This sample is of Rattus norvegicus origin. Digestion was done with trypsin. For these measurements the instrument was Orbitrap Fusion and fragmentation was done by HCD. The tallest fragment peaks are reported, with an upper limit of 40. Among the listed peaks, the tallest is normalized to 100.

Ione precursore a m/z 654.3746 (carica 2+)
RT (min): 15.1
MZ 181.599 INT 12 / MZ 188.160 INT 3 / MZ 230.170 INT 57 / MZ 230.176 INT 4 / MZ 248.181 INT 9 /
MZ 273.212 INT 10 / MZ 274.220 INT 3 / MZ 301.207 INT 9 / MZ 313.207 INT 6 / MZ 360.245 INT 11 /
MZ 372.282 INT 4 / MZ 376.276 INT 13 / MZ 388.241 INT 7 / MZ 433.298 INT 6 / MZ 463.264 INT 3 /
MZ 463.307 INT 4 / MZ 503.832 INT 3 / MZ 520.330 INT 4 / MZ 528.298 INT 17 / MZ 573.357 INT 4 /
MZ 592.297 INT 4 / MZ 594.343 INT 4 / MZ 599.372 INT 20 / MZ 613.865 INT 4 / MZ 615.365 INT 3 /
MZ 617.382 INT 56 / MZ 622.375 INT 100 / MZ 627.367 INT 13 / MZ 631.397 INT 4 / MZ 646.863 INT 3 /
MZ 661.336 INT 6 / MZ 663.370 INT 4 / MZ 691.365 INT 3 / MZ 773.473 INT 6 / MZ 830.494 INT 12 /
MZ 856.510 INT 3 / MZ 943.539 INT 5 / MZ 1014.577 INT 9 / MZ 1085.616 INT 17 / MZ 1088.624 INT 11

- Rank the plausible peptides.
  (tmt)-ASM(ox)GVPSGK(tmt)
Estimated probability: 0.99

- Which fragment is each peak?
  {"230.170": "tag ion", "273.212": "a1", "301.207": "b1", "360.245": "a2", "376.276": "y1", "388.241": "b2", "433.298": "y2", "520.330": "y3", "528.298": "b4-CH4SO", "592.297": "b4", "599.372": "y4-H2O", "617.382": "y4", "622.375": "precursor-CH4SO++", "627.367": "b5-CH4SO", "663.370": "a5", "691.365": "b5", "773.473": "y6", "856.510": "y7-CH4SO", "943.539": "y8-CH4SO"}

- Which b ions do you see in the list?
  b1, b2, b4 and b5.